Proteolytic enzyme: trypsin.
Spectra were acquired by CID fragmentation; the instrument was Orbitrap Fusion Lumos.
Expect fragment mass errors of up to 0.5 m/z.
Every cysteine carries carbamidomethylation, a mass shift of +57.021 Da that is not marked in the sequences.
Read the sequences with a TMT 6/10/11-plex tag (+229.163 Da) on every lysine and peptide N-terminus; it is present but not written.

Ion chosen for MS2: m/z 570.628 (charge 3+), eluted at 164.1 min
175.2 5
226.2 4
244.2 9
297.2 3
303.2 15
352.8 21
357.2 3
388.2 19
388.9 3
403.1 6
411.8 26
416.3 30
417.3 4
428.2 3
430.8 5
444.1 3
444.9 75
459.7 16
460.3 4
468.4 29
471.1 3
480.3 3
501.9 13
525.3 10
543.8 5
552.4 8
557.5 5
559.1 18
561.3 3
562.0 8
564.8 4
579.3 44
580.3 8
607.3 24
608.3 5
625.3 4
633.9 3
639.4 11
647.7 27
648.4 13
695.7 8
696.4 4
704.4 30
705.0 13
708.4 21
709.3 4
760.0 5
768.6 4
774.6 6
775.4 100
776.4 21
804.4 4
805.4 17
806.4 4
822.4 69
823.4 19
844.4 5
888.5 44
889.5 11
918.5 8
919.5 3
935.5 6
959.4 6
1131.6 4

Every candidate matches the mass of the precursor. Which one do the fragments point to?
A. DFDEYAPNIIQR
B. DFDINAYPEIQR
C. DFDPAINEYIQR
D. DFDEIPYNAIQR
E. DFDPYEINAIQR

(C)
Matched fragment ions of the b and y series: 5 for A, 7 for B, 15 for C, 7 for D and 7 for E.

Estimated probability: 99%
Peak annotations: 175.2 [y1], 303.2 [y2], 416.3 [y3], 579.3 [y4], 708.4 [y5], 822.4 [y6], 411.8 [y6^2], 935.5 [y7], 468.4 [y7^2], 552.4 [y9^2], 607.3 [b3], 352.8 [b4^2], 775.4 [b5], 388.2 [b5^2], 888.5 [b6], 444.9 [b6^2], 501.9 [b7^2], 1131.6 [b8], 647.7 [b9^2], 768.6 [b11^2], 804.4 [y6-H2O], 805.4 [y6-NH3], 918.5 [y7-NH3], 557.5 [b8-H2O^2], 704.4 [b4 or b10^2], 417.3 [y3 13C], 580.3 [y4 13C], 608.3 [b3 13C], 709.3 [y5 13C], 776.4 [b5 13C], 806.4 [y6-NH3 13C], 823.4 [y6 13C], 889.5 [b6 13C], 919.5 [y7-NH3 13C]